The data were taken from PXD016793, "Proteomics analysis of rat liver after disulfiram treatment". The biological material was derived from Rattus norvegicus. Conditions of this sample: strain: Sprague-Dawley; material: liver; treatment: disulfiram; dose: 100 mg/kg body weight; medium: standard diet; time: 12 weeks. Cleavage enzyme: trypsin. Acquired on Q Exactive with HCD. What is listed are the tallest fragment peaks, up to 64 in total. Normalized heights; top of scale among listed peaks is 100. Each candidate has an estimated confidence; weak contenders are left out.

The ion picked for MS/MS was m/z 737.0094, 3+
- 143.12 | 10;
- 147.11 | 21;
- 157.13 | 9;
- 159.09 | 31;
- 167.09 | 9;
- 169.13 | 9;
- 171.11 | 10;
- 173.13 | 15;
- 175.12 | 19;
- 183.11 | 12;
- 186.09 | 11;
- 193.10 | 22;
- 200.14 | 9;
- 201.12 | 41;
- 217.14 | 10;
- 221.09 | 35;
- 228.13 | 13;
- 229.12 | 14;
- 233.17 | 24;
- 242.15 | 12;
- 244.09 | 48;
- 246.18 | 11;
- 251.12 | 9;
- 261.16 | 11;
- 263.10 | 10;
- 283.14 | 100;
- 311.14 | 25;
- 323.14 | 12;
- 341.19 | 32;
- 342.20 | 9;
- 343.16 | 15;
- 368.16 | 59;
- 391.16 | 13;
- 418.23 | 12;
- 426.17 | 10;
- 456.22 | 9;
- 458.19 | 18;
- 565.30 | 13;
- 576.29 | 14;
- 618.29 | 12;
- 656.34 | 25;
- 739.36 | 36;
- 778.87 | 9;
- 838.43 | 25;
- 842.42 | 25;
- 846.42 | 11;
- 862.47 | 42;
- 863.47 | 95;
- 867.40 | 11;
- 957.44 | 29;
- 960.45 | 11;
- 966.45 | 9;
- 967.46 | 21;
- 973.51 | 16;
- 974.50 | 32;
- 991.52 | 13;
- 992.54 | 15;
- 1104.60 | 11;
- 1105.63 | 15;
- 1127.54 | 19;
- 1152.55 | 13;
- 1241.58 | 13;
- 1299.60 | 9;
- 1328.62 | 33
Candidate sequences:
- YFDQVDISNGLDWSLDH[Carbamidomethyl]K (fairly high, 90%)
Modifications: carbamidomethylation on H17
Molecular formula: C99H141N25O33
Theoretical neutral mass: 2208.0124 Da
Matched intensity: 32%
Protein: Regucalcin (Rgn, Q03336)
Residues: 146-163
Measured neutral mass: 2208.006 Da
Annotated peaks: y1 (147.11); imm(W) (159.09); a2 (283.14); b2 (311.14); y2 (341.19); internal DQV (343.16); internal FDQ (391.16); b3 (426.17); y3 (456.22); internal DQVD (458.19); y5 (656.34); y13^2 (778.87); y6 (842.42); y7 (957.44); y9 (1127.54); y10 (1241.58); y11 (1328.62)